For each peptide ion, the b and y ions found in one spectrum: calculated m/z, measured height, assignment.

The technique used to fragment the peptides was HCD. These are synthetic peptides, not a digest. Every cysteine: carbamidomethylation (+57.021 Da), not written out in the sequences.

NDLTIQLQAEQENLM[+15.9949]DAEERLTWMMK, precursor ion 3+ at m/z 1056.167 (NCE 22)
mz:230.077 ab:20.63 (b2)
mz:343.161 ab:39.67 (b3)
mz:444.209 ab:49.19 (b4)
mz:557.293 ab:12.70 (b5)
mz:685.352 ab:20.63 (b6)
mz:778.849 ab:4.76 (y12++)
mz:798.436 ab:30.15 (b7)
mz:892.412 ab:7.93 (y14++)
mz:926.494 ab:7.93 (b8)
mz:956.934 ab:11.11 (y15++)
mz:997.531 ab:4.76 (b9)
mz:1020.963 ab:11.11 (y16++)
mz:1085.484 ab:25.39 (y17++)
mz:1121.003 ab:50.78 (y18++)
mz:1185.032 ab:76.17 (y19++)
mz:1241.574 ab:76.17 (y20++)
mz:1305.604 ab:100.00 (y21++)
mz:1362.146 ab:46.02 (y22++)

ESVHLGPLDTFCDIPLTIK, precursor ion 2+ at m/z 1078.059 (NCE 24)
mz:453.209 ab:50.00 (b4)
mz:566.293 ab:100.00 (b5)
mz:571.381 ab:100.00 (y5)
mz:623.315 ab:50.00 (b6)
mz:684.465 ab:50.00 (y6)
mz:920.487 ab:50.00 (y16++)
mz:948.479 ab:50.00 (b9)
mz:1471.652 ab:50.00 (b13)
mz:1532.803 ab:25.00 (y13)
mz:1584.736 ab:50.00 (b14)
mz:1589.824 ab:75.00 (y14)

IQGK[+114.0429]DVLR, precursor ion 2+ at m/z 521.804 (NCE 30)
mz:175.119 ab:8.00 (y1)
mz:242.150 ab:21.00 (b2)
mz:288.203 ab:4.00 (y2)
mz:299.171 ab:2.00 (b3)
mz:387.271 ab:8.00 (y3)
mz:401.233 ab:3.00 (y6++)
mz:465.262 ab:9.00 (y7++)
mz:502.298 ab:10.00 (y4)
mz:541.309 ab:1.00 (b4)
mz:744.436 ab:7.00 (y5)
mz:801.458 ab:100.00 (y6)
mz:868.489 ab:1.00 (b7)
mz:929.516 ab:15.00 (y7)

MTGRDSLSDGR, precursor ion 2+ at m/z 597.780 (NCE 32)
mz:175.119 ab:5.00 (y1)
mz:232.140 ab:100.00 (y2)
mz:233.095 ab:4.00 (b2)
mz:434.199 ab:3.00 (y4)
mz:446.218 ab:3.00 (b4)
mz:481.736 ab:2.00 (y9++)
mz:532.260 ab:2.00 (y10++)
mz:547.283 ab:3.00 (y5)
mz:561.245 ab:8.00 (b5)
mz:634.315 ab:11.00 (y6)
mz:648.277 ab:1.00 (b6)
mz:749.342 ab:7.00 (y7)
mz:761.361 ab:4.00 (b7)
mz:848.393 ab:2.00 (b8)
mz:963.420 ab:62.99 (b9)
mz:1020.441 ab:4.00 (b10)

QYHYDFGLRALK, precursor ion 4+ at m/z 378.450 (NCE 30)
mz:147.113 ab:65.72 (y1)
mz:244.171 ab:10.00 (y4++)
mz:260.197 ab:8.57 (y2)
mz:300.713 ab:25.71 (y5++)
mz:329.224 ab:100.00 (y6++)
mz:331.234 ab:8.57 (y3)
mz:402.758 ab:62.84 (y7++)
mz:407.224 ab:25.71 (y10+++)
mz:429.188 ab:4.28 (b3)
mz:460.272 ab:24.28 (y8++)
mz:461.579 ab:1.43 (y11+++)
mz:487.335 ab:20.00 (y4)
mz:541.803 ab:24.28 (y9++)
mz:600.419 ab:11.43 (y5)
mz:610.333 ab:5.71 (y10++)
mz:657.441 ab:60.01 (y6)
mz:804.509 ab:15.71 (y7)
mz:919.536 ab:17.14 (y8)

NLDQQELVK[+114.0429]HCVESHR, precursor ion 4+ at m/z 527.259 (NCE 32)
mz:175.119 ab:37.99 (y1)
mz:200.109 ab:7.00 (y3++)
mz:228.134 ab:33.01 (b2)
mz:312.178 ab:8.00 (y2)
mz:343.161 ab:4.00 (b3)
mz:394.179 ab:12.00 (y6++)
mz:399.210 ab:43.99 (y3)
mz:422.544 ab:7.00 (y9+++)
mz:460.238 ab:9.00 (y10+++)
mz:462.709 ab:47.00 (y7++)
mz:528.253 ab:58.01 (y4)
mz:583.778 ab:100.00 (y8++)
mz:599.278 ab:7.00 (b5)
mz:626.967 ab:13.00 (y14+++)
mz:633.312 ab:81.98 (y9++)
mz:664.662 ab:13.00 (y15+++)
mz:689.854 ab:75.98 (y10++)
mz:754.375 ab:75.98 (y11++)
mz:787.352 ab:56.98 (y6)
mz:818.405 ab:56.01 (y12++)
mz:924.410 ab:54.98 (y7)
mz:1166.548 ab:8.00 (y8)

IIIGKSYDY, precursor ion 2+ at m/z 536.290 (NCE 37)
mz:182.081 ab:31.01 (y1)
mz:227.175 ab:100.00 (b2)
mz:297.108 ab:38.99 (y2)
mz:397.281 ab:2.00 (b4)
mz:460.171 ab:8.00 (y3)
mz:547.203 ab:7.00 (y4)
mz:612.408 ab:3.00 (b6)
mz:675.298 ab:38.99 (y5)
mz:732.320 ab:93.02 (y6)
mz:845.404 ab:89.01 (y7)
mz:890.498 ab:2.00 (b8)
mz:958.488 ab:8.00 (y8)

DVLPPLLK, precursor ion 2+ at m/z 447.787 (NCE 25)
mz:215.103 ab:56.98 (b2)
mz:284.197 ab:7.00 (y5++)
mz:328.187 ab:7.00 (b3)
mz:340.739 ab:13.00 (y6++)
mz:470.334 ab:10.00 (y4)
mz:567.386 ab:100.00 (y5)
mz:680.471 ab:62.99 (y6)

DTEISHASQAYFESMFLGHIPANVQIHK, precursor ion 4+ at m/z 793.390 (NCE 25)
mz:217.082 ab:13.51 (b2)
mz:284.172 ab:5.40 (y2)
mz:453.761 ab:10.81 (y8++)
mz:485.217 ab:8.11 (b9++)
mz:520.736 ab:40.55 (b10++)
mz:602.267 ab:16.21 (b11++)
mz:607.344 ab:21.62 (y11++)
mz:656.677 ab:13.51 (y17+++)
mz:663.886 ab:16.21 (y12++)
mz:675.802 ab:10.81 (b12++)
mz:711.031 ab:5.40 (y18+++)
mz:737.420 ab:45.95 (y13++)
mz:738.426 ab:18.92 (y6)
mz:740.323 ab:13.51 (b13++)
mz:783.839 ab:2.70 (b14++)
mz:802.940 ab:35.13 (y14++)
mz:841.369 ab:5.40 (b8)
mz:846.456 ab:89.21 (y15++)
mz:906.516 ab:48.66 (y8)
mz:910.977 ab:75.68 (y16++)
mz:942.478 ab:10.81 (y25+++)
mz:969.427 ab:10.81 (b9)
mz:984.512 ab:100.00 (y17++)
mz:985.492 ab:54.05 (y26+++)
mz:1040.464 ab:72.95 (b10)
mz:1066.043 ab:32.42 (y18++)
mz:1101.562 ab:5.40 (y19++)
mz:1203.528 ab:37.84 (b11)
mz:1350.596 ab:2.70 (b12)

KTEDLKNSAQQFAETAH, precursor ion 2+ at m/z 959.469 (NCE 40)
mz:156.077 ab:100.00 (y1)
mz:227.114 ab:24.00 (y2)
mz:230.150 ab:4.00 (b2)
mz:328.162 ab:17.00 (y3)
mz:359.193 ab:7.00 (b3)
mz:457.204 ab:9.00 (y4)
mz:474.219 ab:12.00 (b4)
mz:528.241 ab:7.00 (y5)
mz:558.288 ab:2.00 (b10++)
mz:587.304 ab:7.00 (b5)
mz:675.310 ab:5.00 (y6)
mz:715.398 ab:5.00 (b6)
mz:803.368 ab:1.00 (y7)
mz:829.441 ab:1.00 (b7)
mz:916.473 ab:1.00 (b8)
mz:987.511 ab:3.00 (b9)
mz:1002.464 ab:1.00 (y9)
mz:1089.496 ab:1.00 (y10)
mz:1115.569 ab:2.00 (b10)
mz:1203.539 ab:2.00 (y11)

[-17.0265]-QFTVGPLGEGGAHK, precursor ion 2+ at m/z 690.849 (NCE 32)
mz:147.113 ab:9.00 (y1)
mz:259.108 ab:8.00 (b2)
mz:284.172 ab:18.99 (y2)
mz:355.209 ab:5.00 (y3)
mz:360.155 ab:70.02 (b3)
mz:384.704 ab:2.00 (y8++)
mz:412.230 ab:7.00 (y4)
mz:433.230 ab:37.01 (y9++)
mz:459.224 ab:20.00 (b4)
mz:461.741 ab:50.00 (y10++)
mz:469.252 ab:34.01 (y5)
mz:511.275 ab:10.00 (y11++)
mz:516.245 ab:21.00 (b5)
mz:561.799 ab:2.00 (y12++)
mz:598.294 ab:11.00 (y6)
mz:613.298 ab:3.00 (b6)
mz:655.316 ab:73.00 (y7)
mz:726.382 ab:1.00 (b7)
mz:768.400 ab:18.99 (y8)
mz:865.453 ab:54.00 (y9)
mz:922.474 ab:100.00 (y10)
mz:1021.543 ab:7.00 (y11)

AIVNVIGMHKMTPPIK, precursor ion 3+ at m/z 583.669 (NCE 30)
mz:147.113 ab:11.00 (y1)
mz:185.128 ab:39.99 (b2)
mz:284.197 ab:5.00 (b3)
mz:357.250 ab:4.00 (y3)
mz:398.240 ab:3.00 (b4)
mz:454.302 ab:28.00 (y4)
mz:476.276 ab:7.00 (y8++)
mz:497.308 ab:4.00 (b5)
mz:541.796 ab:3.00 (y9++)
mz:555.350 ab:5.00 (y5)
mz:570.307 ab:22.00 (y10++)
mz:626.849 ab:42.99 (y11++)
mz:676.383 ab:30.00 (y12++)
mz:733.405 ab:70.02 (y13++)
mz:782.939 ab:100.00 (y14++)
mz:814.486 ab:7.00 (y7)
mz:839.481 ab:2.00 (y15++)
mz:951.544 ab:7.00 (y8)
mz:1082.585 ab:2.00 (y9)
mz:1139.606 ab:13.00 (y10)
mz:1252.690 ab:5.00 (y11)